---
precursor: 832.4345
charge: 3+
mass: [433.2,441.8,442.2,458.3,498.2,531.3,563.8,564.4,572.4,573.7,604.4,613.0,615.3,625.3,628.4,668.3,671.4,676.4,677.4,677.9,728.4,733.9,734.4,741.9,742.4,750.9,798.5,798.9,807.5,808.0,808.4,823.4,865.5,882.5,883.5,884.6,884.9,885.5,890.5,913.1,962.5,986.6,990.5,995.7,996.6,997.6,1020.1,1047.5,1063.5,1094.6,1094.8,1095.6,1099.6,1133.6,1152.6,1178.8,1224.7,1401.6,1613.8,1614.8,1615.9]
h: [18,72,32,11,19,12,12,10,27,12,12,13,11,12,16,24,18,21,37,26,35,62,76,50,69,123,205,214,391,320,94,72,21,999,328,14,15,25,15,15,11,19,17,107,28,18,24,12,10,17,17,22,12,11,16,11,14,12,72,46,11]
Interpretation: TVHSAELFSTAQEVIPGGVNSPVR
Estimated probability: 0.90
Also possible: none
Error: +0.0 ppm
Matched intensity: 63%
Fragment annotation:
y9: 882.5
b15++: 807.5
y9 M+1: 883.5
b15-H2O++: 798.5
b14++: 750.9
y10: 995.7
y9++: 441.8
b15: 1613.8
b14-H2O++: 741.9
b15 M+1: 1614.8
y7: 728.4
y10 M+1: 996.6
y5: 572.4
b8: 885.5
y9-NH3: 865.5
y13++: 676.4

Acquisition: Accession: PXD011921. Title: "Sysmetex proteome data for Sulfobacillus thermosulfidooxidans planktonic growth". The sample: organism: Sulfobacillus thermosulfidooxidans; strain: DSM 9293; genome: GCF_900176145.1; material: planktonic cells. The enzyme used for digestion was trypsin. Measured on LTQ Orbitrap Elite. Fragment m/z values are accurate only to about 0.5.